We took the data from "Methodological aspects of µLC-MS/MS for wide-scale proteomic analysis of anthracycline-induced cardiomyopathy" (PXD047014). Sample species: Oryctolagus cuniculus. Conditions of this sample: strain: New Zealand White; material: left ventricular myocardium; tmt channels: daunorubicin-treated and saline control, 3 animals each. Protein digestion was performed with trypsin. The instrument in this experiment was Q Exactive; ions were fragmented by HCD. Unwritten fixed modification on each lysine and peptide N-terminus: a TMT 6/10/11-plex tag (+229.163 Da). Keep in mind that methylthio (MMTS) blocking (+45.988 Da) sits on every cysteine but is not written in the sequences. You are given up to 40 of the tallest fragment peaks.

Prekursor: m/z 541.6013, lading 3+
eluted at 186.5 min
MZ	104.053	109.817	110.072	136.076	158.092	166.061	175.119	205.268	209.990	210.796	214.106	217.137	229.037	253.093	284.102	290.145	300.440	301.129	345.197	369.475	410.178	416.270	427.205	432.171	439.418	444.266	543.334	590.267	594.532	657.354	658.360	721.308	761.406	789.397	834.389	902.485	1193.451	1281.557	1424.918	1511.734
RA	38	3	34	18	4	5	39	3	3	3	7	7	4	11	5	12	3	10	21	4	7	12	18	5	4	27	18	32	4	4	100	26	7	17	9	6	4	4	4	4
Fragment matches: 175.119 [y1 +R]; 290.145 [y2 +D]; 427.205 [y3 +H]; 214.106 [y3²⁺]; 590.267 [y4 +Y]; 721.308 [y5 +M]; 834.389 [y6 +L]; 345.197 [b1 +D]; 444.266 [b2 +V]; 543.334 [b3 +V]; 658.360 [b4 +D]; 789.397 [b5 +M]; 902.485 [b6 +L]; 158.092 [y1-NH3]; 410.178 [y3-NH3]; 416.270 [a2]; 761.406 [a5]; 253.093 [internal-HD]; 301.129 [internal-YH]; 432.171 [internal-MYH]; 104.053 [immonium M]; 110.072 [immonium H]; 136.076 [immonium Y]
First choice: DVVDMLMYHDR, 99%
Elemental formula: C67[13C]4H112N17[15N]O21S2
Theoretical neutral mass: 1621.7795 Da
Matched intensity: 87%
Cleavages seen: 10 of 10
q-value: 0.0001
From protein: Alpha-1,4 glucan phosphorylase (PYGB, G1SIB9)
Location: 749-759
Species: Oryctolagus cuniculus
Neutral mass: 1621.782 Da
Order taken from the database: none